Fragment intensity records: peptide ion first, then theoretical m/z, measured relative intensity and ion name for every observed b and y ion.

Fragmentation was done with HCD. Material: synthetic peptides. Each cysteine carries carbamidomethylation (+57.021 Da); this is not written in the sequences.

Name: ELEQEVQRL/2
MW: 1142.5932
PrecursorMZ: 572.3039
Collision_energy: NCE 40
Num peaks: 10
132.102 23 y1+
243.134 53 b2+
288.203 46 y2+
416.262 82 y3+
500.235 4 b4+
515.330 98 y4+
644.373 100 y5+
772.431 93 y6+
901.474 82 y7+
1014.558 5 y8+

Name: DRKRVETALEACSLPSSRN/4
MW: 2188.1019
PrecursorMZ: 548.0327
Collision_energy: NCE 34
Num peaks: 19
133.061 8 y1+
272.135 4 b2+
280.643 29 y5++
337.185 1 y6++
376.194 3 y3+
400.230 5 b3+
423.902 2 b11+++
463.226 11 y4+
478.767 5 b8++
506.256 2 b13+++
535.309 13 b9++
560.279 100 y5+
599.831 49 b10++
635.349 25 b11++
673.363 3 y6+
715.364 6 b12++
758.880 15 b13++
760.395 4 y7+
815.422 3 b14++

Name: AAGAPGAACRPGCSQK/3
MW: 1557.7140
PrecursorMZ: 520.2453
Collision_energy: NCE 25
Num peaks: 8
143.081 7 b2+
200.103 13 b3+
271.140 11 b4+
596.271 4 y11++
644.798 100 y12++
680.316 3 y13++
708.827 35 y14++
744.346 3 y15++

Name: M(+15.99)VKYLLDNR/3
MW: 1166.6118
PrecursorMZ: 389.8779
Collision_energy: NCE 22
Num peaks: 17
175.119 3 y1+
202.598 2 y3++
247.111 4 b2+
259.140 13 y4++
289.162 46 y2+
326.180 3 b5++
375.206 4 b3+
382.722 2 b6++
404.189 100 y3+
440.236 1 b7++
461.261 9 y7++
510.795 4 y8++
517.273 49 y4+
538.269 22 b4+
630.357 3 y5+
651.353 38 b5+
793.420 2 y6+

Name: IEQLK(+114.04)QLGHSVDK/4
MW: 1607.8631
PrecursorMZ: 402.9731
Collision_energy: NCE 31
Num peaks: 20
147.113 92 y1+
243.134 62 b2+
262.140 71 y2+
293.153 36 y5++
321.664 43 y6++
361.208 18 y3+
371.193 74 b3+
378.206 49 y7++
413.567 8 y10+++
416.895 5 b10+++
442.235 17 y8++
448.240 100 y4+
484.277 42 b4+
563.304 41 y9++
585.299 39 y5+
619.846 19 y10++
642.321 95 y6+
683.875 9 y11++
755.405 51 y7+
883.463 29 y8+

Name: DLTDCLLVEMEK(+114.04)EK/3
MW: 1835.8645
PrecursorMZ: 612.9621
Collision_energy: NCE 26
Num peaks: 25
147.113 5 y1+
229.118 37 b2+
276.155 4 y2+
330.166 5 b3+
389.692 7 y5++
454.213 5 y6++
503.747 9 y7++
518.293 12 y3+
560.289 3 y8++
605.224 4 b5+
616.831 2 y9++
647.336 19 y4+
696.847 14 y10++
718.308 9 b6+
754.360 16 y11++
778.376 33 y5+
804.884 100 y12++
831.392 17 b7+
861.426 1 y13++
907.419 62 y6+
930.460 3 b8+
1006.487 42 y7+
1059.503 2 b9+
1119.571 18 y8+
1232.656 4 y9+

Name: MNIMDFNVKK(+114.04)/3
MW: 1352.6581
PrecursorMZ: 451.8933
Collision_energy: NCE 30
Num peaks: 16
246.091 100 b2+
261.156 15 y1+
359.175 23 b3+
375.219 3 y5++
389.251 37 y2+
432.732 2 y6++
488.319 20 y3+
490.215 1 b4+
498.253 4 y7++
554.795 4 y8++
602.362 20 y4+
605.242 5 b5+
749.430 23 y5+
864.457 40 y6+
995.498 26 y7+
1108.582 3 y8+

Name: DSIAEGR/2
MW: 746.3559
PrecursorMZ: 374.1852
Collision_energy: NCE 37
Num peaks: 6
175.119 31 y1+
203.066 10 b2+
232.140 59 y2+
361.183 20 y3+
432.220 100 y4+
545.304 23 y5+

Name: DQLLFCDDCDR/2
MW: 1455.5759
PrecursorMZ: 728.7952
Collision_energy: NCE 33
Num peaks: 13
175.119 13 y1+
244.093 100 b2+
290.146 1 y2+
357.177 43 b3+
450.177 16 y3+
470.261 4 b4+
494.168 2 y7++
565.203 14 y4+
680.230 9 y5+
840.261 32 y6+
987.329 70 y7+
1100.414 35 y8+
1213.498 14 y9+

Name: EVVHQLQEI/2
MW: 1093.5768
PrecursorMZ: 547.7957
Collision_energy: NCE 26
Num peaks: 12
132.102 59 y1+
229.118 15 b2+
233.126 29 b4++
389.203 15 y3+
417.727 15 b7++
465.246 15 b4+
482.248 29 b8++
593.304 24 b5+
706.388 56 b6+
767.405 9 y6+
834.447 100 b7+
963.489 74 b8+

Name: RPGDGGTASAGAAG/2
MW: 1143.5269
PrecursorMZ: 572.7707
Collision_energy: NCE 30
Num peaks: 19
147.076 26 y2+
218.114 4 y3+
254.161 1 b2+
275.135 3 y4+
346.172 2 y5+
356.672 2 b8++
400.188 9 b9++
426.210 4 b4+
433.204 3 y6+
435.707 15 b10++
464.218 100 b11++
499.736 52 b12++
535.255 13 b13++
641.300 4 b7+
712.337 12 b8+
799.369 10 b9+
870.406 13 b10+
927.428 37 b11+
998.465 30 b12+